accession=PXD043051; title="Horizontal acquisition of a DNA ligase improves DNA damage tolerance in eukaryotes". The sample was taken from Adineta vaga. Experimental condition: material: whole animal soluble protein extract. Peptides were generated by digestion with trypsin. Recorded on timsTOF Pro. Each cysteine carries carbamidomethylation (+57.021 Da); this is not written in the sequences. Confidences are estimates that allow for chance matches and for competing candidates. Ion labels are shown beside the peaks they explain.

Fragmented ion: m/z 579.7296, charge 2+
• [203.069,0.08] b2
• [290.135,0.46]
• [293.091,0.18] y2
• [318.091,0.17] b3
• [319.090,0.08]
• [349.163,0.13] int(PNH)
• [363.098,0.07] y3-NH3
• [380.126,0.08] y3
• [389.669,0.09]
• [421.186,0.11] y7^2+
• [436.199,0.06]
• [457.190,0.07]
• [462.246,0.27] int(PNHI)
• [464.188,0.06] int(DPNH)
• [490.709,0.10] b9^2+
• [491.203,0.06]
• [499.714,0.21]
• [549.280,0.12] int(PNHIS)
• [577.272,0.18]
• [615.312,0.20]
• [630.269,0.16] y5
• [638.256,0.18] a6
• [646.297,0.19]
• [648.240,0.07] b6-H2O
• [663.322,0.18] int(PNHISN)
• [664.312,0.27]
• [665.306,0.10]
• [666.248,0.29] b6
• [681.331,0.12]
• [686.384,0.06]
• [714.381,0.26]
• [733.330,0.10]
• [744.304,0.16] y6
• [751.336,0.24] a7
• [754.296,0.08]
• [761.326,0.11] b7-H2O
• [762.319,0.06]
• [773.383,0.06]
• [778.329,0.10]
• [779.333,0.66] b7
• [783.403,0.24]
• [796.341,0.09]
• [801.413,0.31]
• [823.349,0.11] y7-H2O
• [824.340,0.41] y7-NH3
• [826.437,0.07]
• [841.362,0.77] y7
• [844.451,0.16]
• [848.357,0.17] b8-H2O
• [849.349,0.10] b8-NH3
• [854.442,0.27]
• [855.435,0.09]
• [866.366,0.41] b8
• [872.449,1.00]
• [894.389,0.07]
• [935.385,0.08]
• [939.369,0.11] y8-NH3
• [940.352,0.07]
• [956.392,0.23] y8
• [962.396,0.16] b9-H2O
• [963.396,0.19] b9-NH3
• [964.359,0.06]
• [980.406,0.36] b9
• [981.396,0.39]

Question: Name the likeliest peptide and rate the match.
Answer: SDDPNHISNC, confident

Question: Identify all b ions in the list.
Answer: b2, b3, b6, b7, b8 and b9.

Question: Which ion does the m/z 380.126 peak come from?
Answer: m/z 380.126, ion y3, the last 3 residues (SNC), charge 1+.